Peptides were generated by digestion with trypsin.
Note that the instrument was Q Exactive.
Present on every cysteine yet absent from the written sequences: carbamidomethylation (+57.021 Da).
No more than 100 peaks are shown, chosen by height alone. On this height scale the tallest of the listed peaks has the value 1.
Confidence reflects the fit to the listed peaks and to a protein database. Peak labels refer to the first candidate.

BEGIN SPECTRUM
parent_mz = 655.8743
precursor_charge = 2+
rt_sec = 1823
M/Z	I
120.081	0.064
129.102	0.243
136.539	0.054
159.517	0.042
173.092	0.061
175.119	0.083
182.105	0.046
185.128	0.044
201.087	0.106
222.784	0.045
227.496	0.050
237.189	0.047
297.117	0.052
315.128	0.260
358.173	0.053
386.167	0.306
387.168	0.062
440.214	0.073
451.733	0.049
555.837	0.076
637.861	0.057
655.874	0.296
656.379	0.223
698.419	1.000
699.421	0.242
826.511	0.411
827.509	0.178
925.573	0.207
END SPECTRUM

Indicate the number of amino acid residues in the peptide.
The peptide is 12 residues long.

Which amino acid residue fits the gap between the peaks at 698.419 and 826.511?
Observed difference: 128.092. Matching residue: lysine (K). Residue mass: 128.095.

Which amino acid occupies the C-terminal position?
Arginine [R].

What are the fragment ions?
173.09 a2, 175.12 y1, 185.13 int IA, 201.09 b2, 297.12 b3-H2O, 315.13 b3, 358.17 y3-NH3, 386.17 b4, 387.17 b4 13C, 555.84 y10 2+, 655.87 parent 2+, 656.38 parent 2+ 13C, 698.42 y6, 699.42 y6 13C, 826.51 y7, 827.51 y7 13C, 925.57 y8

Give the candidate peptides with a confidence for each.
AENAVKPLIAER
Est. probability: 99%

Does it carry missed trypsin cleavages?
No.